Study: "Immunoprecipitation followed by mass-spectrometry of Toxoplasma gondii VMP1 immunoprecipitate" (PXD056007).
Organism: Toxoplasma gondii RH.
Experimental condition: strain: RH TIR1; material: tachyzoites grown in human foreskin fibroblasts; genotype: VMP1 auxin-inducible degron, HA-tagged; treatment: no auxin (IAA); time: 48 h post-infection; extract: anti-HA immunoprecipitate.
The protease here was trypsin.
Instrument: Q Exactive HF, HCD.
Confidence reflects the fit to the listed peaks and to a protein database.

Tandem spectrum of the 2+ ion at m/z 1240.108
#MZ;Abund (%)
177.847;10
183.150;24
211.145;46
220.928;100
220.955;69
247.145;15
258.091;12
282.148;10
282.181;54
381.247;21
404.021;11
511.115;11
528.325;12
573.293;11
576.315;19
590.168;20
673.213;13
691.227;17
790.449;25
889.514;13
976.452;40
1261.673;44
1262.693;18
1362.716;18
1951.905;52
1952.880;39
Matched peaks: 576.315 [y_5], 790.449 [y_7], 889.514 [y_8], 1261.673 [y_12], 1362.716 [y_13], 1951.905 [y_18], 976.452 [y_18^2], 247.145 [b_2], 528.325 [b_5], 282.181 [internal PLA], 590.168 [internal PC[Carbamidomethyl]C[Carbamidomethyl]GD]
Peptide: VFPLAPC[Carbamidomethyl]C[Carbamidomethyl]GDTPSSTVTLGC[Carbamidomethyl]LVK (prob. 0.90)
Mods: carbamidomethylation on C7, carbamidomethylation on C8 and carbamidomethylation on C20
Formula: C107H175N27O34S3
Bond coverage: 7 of 22
Order not fixed by the main ion series: V1-F2, P3-A5, P6-D10, P12-T15, T17-L18, G19-K23